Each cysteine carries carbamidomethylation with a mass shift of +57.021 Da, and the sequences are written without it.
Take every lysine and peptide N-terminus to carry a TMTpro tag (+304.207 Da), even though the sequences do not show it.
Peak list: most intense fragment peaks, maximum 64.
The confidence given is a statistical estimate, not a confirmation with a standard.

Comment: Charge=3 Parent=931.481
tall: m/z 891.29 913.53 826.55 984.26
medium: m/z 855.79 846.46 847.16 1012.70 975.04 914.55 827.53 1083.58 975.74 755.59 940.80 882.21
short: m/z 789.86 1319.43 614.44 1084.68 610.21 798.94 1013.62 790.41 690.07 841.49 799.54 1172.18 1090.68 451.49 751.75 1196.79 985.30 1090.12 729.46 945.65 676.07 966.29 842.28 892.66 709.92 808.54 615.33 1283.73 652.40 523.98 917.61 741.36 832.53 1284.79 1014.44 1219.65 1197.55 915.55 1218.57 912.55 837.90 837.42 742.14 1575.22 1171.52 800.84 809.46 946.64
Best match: TVFVGHTGDCMSLAVSPDYK - 0.99
Calculated monoisotopic mass: 2791.4170 Da; Share of listed intensity explained: 80%; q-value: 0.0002; Protein match: Guanine nucleotide-binding protein G(I)/G(S)/G(T) subunit beta-3 (Gnb3, Q61011); Protein's organism: Mus musculus; Residues the ladder does not order: T1-F3, V4-H6, G8-D9
Peak labels: 451.49 -> y1; 523.98 -> b7(2+); 610.21 -> b9(2+); 614.44 -> y2; 615.33 -> y2 M+1; 652.40 -> b3; 690.07 -> b10(2+); 729.46 -> y3; 755.59 -> b11(2+); 789.86 -> b12-H2O(2+); 798.94 -> b12(2+); 826.55 -> y4; 827.53 -> y4 M+1; 846.46 -> b13-H2O(2+); 855.79 -> b13(2+); 882.21 -> b14-H2O(2+); 891.29 -> b14(2+); 913.53 -> y5; 914.55 -> y5 M+1; 917.61 -> a6; 940.80 -> b15(2+); 945.65 -> b6; 946.64 -> b6 M+1; 975.04 -> b16-H2O(2+); 984.26 -> b16(2+); 1012.70 -> y6; 1013.62 -> y6 M+1; 1083.58 -> y7; 1084.68 -> y7 M+1; 1090.12 -> b18(2+); 1196.79 -> y8; 1218.57 -> b9; 1283.73 -> y9; 1284.79 -> y9 M+1

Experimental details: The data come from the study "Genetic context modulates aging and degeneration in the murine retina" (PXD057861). Sample from Mus musculus. Sample details: material: retina; mixed conditions: nine mouse strains at 4, 12 and 18 months, both sexes, plus pooled carrier channel. The digestion used trypsin. Which instrument and fragmentation? Orbitrap Eclipse and CID. Fragments were measured at unit resolution, so match them within 0.5 m/z.